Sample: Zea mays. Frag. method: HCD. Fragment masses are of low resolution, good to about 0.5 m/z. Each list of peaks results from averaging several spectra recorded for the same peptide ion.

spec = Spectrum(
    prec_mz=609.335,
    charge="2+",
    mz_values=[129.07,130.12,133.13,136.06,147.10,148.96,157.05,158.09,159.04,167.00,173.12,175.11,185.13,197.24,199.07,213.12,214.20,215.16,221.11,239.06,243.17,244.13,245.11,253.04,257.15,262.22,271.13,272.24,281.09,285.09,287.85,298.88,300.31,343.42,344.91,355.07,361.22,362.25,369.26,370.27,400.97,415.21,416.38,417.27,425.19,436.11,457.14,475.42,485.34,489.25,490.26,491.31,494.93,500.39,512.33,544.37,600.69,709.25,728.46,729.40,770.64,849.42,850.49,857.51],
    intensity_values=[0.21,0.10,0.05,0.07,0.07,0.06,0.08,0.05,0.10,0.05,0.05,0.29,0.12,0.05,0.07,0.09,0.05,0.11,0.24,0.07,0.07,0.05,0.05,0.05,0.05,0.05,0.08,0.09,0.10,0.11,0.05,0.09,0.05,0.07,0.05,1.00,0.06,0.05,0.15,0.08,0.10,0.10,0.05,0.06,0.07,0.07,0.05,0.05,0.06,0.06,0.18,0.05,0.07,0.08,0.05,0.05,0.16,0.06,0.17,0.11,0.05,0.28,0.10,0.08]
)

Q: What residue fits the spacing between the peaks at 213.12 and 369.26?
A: The gap is 156.14, which matches arginine (R), residue mass 156.10.

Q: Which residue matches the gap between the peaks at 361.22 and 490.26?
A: The step is 129.04; glutamate (E) has residue mass 129.04 and matches it.

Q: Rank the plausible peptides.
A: VLRPFDEVSR [0.99]

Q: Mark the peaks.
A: 175.11 (y1); 849.42 (y7); 490.26 (y4); 728.46 (b6); 369.26 (b3); 185.13 (a2); 850.49 (y7 iso1); 213.12 (b2); 157.05 (y1-H2O); 857.51 (b7); 425.19 (y7²⁺); 361.22 (y3); 245.11 (y2-NH3); 262.22 (y2); 491.31 (y4 iso1)

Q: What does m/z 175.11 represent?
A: It is y1 at m/z 175.11: the last residue (R), charge 1+.

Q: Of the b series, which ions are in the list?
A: b2, b3, b6 and b7.

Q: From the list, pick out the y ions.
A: y1, y2, y3, y4 and y7.